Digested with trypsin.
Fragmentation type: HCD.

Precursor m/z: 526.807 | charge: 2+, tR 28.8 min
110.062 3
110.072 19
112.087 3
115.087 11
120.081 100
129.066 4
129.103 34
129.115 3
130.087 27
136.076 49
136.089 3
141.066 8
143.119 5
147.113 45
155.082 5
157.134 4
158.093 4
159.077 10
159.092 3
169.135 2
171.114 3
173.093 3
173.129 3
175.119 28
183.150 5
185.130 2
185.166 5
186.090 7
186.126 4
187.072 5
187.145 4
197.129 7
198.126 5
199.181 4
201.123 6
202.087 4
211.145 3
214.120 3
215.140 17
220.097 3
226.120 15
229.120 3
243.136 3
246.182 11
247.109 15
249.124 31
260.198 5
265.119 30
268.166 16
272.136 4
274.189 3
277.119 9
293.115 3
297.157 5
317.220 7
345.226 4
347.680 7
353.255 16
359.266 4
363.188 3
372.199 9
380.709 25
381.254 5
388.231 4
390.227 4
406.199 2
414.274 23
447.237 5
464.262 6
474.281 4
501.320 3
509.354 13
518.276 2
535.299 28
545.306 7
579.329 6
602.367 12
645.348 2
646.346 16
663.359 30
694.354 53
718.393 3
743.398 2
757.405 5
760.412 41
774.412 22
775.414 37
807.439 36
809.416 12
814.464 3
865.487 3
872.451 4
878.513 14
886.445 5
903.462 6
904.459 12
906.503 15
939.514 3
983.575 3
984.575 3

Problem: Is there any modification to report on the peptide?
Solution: Negative.

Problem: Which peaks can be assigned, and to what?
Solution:
147.113	y1
246.182	y2
359.266	y3
211.145	b2
579.329	b5
694.354	b6
347.680	b6^2+
807.439	b7
906.503	b8
129.103	y1-H2O
130.087	y1-NH3
183.150	a2
878.513	a8
112.087	imm R-NH3
129.115	imm R

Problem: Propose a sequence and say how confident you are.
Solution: LPRPDDLVK
Reliability: near certain
Competing matches: -

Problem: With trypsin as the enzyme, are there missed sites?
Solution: None.